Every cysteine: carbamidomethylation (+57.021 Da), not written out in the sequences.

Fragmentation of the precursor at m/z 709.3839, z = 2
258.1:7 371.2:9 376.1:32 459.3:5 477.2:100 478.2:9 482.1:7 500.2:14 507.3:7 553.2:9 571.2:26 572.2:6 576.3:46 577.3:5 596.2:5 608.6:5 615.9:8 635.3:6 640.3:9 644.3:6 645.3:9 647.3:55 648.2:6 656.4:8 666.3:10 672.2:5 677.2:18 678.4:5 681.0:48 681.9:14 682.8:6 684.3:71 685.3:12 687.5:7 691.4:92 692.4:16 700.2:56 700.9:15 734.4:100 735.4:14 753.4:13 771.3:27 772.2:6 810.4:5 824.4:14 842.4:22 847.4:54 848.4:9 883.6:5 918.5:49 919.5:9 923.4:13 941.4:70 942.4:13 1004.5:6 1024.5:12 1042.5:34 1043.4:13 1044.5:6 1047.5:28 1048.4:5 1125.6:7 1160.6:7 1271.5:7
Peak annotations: y3 (376.1); y4 (477.2); y5 (576.3); y6 (647.3); y7 (734.4); y8 (847.4); y9 (918.5); y12^2 (645.3); b4 (500.2); b5 (571.2); b6 (684.3); b7 (771.3); b8 (842.4); b9 (941.4); b10 (1042.5); y2-NH3 (258.1); y4-H2O (459.3); b4-H2O (482.1); b5-H2O (553.2); b6-H2O (666.3); b7-H2O (753.4); b8-H2O (824.4); b9-H2O (923.4); b10-H2O (1024.5); b11-H2O (1125.6); a6 (656.4); precursor-H2O^2 (700.2); y4 iso1 (478.2); b5 iso1 (572.2); y5 iso1 (577.3); y6 iso1 (648.2); b6 iso1 (685.3); y7 iso1 (735.4); b7 iso1 (772.2); y8 iso1 (848.4); y9 iso1 (919.5); b9 iso1 (942.4); b10 iso1 (1043.4)
Ranking:
  ELEQALSAVTTQK - 98%
Modified residues: none
Calculated mass: 1416.7460 Da
Precursor error: +5.1 ppm
Share of listed intensity explained: 73%
Bond coverage: 8 of 12
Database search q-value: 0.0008
Precursor neutral mass: 1416.753 Da

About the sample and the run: Conditions of this sample: run type: standard; material: synthetic tryptic peptide pool. Note that the data were acquired on Orbitrap Fusion ETD with CID fragmentation. MS2 resolution: low (0.5 m/z tolerance). Sample: chemically synthesised peptides.